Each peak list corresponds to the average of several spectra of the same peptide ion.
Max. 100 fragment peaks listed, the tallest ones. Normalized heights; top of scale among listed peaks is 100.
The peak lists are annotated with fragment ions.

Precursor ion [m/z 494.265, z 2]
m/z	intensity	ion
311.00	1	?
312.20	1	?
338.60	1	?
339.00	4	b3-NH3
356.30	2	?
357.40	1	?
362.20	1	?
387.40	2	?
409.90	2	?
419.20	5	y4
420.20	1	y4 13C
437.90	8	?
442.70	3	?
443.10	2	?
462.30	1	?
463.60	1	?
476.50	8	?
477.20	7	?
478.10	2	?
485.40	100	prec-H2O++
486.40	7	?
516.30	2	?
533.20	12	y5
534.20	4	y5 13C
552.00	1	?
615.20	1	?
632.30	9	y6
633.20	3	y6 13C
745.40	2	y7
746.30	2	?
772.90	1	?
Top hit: QNIVNGSQK
Confidence: very high
Modified residues: none | Calculated monoisotopic mass: 986.5145 Da | Backbone bonds with an ion: 4 of 8 | From protein: Glycogen phosphorylase (glgP, P0AC86) | Position in protein: 158-166 | Protein's organism: Escherichia coli

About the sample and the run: Sample source (organism): Escherichia coli. Fragmentation technique: CID. Fragment tolerance: 0.5 m/z.